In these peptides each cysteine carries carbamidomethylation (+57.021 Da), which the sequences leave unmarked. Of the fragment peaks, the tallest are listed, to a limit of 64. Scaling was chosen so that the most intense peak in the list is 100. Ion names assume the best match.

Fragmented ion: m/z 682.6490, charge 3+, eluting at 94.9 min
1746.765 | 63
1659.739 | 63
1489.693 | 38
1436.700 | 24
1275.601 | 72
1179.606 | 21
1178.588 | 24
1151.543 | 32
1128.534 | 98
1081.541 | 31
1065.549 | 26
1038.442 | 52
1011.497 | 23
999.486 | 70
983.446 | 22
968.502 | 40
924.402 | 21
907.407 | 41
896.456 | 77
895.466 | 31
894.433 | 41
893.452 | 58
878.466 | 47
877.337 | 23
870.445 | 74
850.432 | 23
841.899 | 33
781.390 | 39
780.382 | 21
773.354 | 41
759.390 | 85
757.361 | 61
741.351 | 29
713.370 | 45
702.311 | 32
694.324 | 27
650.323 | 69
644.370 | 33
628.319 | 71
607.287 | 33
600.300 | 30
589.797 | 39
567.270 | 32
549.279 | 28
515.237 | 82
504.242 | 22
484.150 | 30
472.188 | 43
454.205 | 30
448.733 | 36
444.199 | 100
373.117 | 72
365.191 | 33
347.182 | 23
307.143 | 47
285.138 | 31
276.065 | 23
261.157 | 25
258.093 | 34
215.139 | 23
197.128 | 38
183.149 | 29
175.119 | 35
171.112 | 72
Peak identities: 307.143 y2; 444.199 y3; 515.237 y4; 628.319 y5; 757.361 y6; 870.445 y7; 999.486 y8; 1128.534 y9; 1275.601 y10; 1489.693 y12; 1746.765 y14; 171.112 b2; 373.117 internal PCD
Best match: GLEPCDVFEELEIAHCK
Certainty: 99%
Runners-up: none close
PTMs: only the fixed ones; Formula: C88H136N22O30S2; Theoretical neutral mass: 2044.9234 Da; Mass error: +0.9 ppm; Explained intensity: 34%; Protein: Uncharacterized protein (g.46429, A0A1B6GD24); Residues: 185-201; Residues the ladder does not order: G1-L2, P4-C5, D6-V7, C16-K17
Likely co-fragmented peptide: NLHHFEEMLHDAANQLK [z=3] - 365.191 b3; 644.370 y6; 896.456 y8; 907.407 b7; 1038.442 b8

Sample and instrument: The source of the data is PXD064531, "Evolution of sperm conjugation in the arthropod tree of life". Recorded for this sample: organism: Cuerna striata; material: spermatostyles (pooled from several males); extract: SDS-PAGE gel slice, in-gel tryptic digest; fraction: gel slice 2. The digest was prepared with trypsin. Mass spectrometer used: Orbitrap Fusion Lumos.